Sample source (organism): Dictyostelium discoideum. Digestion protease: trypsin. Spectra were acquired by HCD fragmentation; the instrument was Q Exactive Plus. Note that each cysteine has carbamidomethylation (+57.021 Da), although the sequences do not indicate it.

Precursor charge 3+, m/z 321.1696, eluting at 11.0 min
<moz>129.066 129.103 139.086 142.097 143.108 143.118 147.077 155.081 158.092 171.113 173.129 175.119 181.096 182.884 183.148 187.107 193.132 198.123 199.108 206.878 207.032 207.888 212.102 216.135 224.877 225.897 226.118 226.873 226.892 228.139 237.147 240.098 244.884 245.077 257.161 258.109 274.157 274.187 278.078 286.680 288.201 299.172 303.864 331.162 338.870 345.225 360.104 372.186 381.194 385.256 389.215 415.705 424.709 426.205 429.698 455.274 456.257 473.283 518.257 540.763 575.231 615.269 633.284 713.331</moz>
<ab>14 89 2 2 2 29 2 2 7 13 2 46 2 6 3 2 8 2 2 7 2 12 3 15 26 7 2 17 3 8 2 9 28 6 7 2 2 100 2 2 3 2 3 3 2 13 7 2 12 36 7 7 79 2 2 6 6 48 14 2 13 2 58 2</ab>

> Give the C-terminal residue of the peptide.
That is arginine (R).

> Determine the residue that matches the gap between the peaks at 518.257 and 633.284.
Gap of 115.027 observed, consistent with residue mass 115.027 for aspartate (D).

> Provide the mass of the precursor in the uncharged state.
960.487 Da, i.e. (m/z − 1.00728) × 3.

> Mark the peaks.
y1 +R (175.119) | y2 +V (274.187) | y3 +D (389.215) | y4 +E (518.257) | y5 +D (633.284) | y6²⁺ +K (381.194) | y7²⁺ +S (424.709) | y1-NH3 (158.092) | y2-NH3 (257.161) | y3-NH3 (372.186) | y5-H2O (615.269) | y7-H2O²⁺ (415.705) | a2 (173.129) | int(SK-H2O) (198.123) | int(SK) (216.135) | int(DE) (245.077) | int(SKD) (331.162) | int(DED) (360.104)

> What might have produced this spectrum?
- LSKDEDVR: confident, 99%

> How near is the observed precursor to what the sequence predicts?
The calculated value is m/z 321.1698, and the resulting error is -0.7 ppm.

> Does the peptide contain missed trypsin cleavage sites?
Missed cleavage count: 1; located after K3.